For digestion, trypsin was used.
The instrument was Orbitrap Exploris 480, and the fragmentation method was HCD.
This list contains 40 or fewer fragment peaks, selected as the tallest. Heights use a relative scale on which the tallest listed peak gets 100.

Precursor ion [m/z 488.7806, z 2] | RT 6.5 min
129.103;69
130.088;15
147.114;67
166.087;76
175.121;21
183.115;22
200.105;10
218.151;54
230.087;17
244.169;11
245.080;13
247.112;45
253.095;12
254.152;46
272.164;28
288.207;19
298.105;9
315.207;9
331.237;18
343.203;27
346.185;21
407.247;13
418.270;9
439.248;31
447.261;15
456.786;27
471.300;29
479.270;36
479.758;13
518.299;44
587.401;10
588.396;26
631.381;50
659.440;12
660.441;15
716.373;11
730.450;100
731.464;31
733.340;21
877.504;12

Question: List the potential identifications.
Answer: VM[Oxidation]VIAGKDK (prob. 99%)

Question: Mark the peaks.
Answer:
129.10 → y1-H2O
130.09 → y1-NH3
147.11 → y1
183.12 → b2-CH4SO
247.11 → b2
346.19 → b3
407.25 → y8-CH4SO(2+)
439.25 → y8(2+)
447.26 → y4
456.79 → parent-CH4SO(2+)
518.30 → y5
631.38 → y6
730.45 → y7

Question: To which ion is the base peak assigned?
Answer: The peak at m/z 730.450 is the ion y7, which here means the last 7 residues (VIAGKDK), charge 1+.

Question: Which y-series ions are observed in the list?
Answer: y1, y4, y5, y6, y7 and y8.

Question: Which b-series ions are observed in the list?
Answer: b2 and b3.

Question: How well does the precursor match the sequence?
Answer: Calc. m/z 488.7784, error +4.4 ppm.